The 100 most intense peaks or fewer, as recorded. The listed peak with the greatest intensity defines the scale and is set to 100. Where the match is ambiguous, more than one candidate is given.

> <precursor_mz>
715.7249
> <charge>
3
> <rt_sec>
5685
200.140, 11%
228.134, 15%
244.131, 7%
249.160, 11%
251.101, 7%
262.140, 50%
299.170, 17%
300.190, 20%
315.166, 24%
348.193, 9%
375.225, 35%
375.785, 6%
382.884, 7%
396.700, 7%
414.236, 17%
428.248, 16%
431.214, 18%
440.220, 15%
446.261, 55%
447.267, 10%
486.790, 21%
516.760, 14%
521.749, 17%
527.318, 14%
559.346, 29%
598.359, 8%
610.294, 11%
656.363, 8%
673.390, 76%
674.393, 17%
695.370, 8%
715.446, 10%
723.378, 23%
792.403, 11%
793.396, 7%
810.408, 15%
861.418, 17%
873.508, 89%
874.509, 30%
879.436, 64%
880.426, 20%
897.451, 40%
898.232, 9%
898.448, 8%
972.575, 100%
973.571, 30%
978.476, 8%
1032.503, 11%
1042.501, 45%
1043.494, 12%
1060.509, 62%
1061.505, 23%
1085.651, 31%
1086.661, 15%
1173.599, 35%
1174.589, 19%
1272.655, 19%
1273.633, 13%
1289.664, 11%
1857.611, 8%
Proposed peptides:
1) VGTHGGTLSSYIVK[+72.0211]NIALDK [75%]
2) other [25%]
Neutral mass: 2144.153 Da
Annotated peaks:
ion	m/z
y2+	262.140
y3+	375.225
y4+	446.261
y5+	559.346
y6+	673.390
y7+	873.508
y8+	972.575
y8++	486.790
y9+	1085.651
b7+	610.294
b8+	723.378
b9+	810.408
b10+	897.451
b11+	1060.509
b12+	1173.599
b13+	1272.655
y2-H2O+	244.131
y4-H2O+	428.248
y6-NH3+	656.363
b9-H2O+	792.403
b9-H2O++	396.700
b10-H2O+	879.436
b10-H2O++	440.220
b11-H2O+	1042.501
b11-H2O++	521.749
int NI-CO	200.140
int NI	228.134
int SY	251.101
int NIA	299.170
int VK[+72.0211]	300.190
int K[+72.0211]N	315.166
int VK[+72.0211]N	414.236
int IVK[+72.0211]N	527.318
y4+ M+1	447.267
y6+ M+1	674.393
y7+ M+1	874.509
b10+ M+1	898.448
y8+ M+1	973.571
b11+ M+1	1061.505
y9+ M+1	1086.661

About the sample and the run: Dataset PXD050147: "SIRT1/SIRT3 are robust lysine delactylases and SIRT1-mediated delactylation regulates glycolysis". The sample was taken from Homo sapiens. HepG2 cell lysates were digested in solution with trypsin. Peptides were enriched with pan anti-Kla or pan anti-Kac antibody beads in NETN buffer, eluted with 0.1% TFA, and analysed label-free on a Q Exactive HF. The sample: strain: HepG2; material: cells; health: hepatoblastoma; genotype: SIRT1 knockout; extract: lysine lactylation peptide enrichment (pan anti-Kla). The proteins were cleaved with trypsin. The spectra come from Q Exactive HF, and fragmentation was by HCD.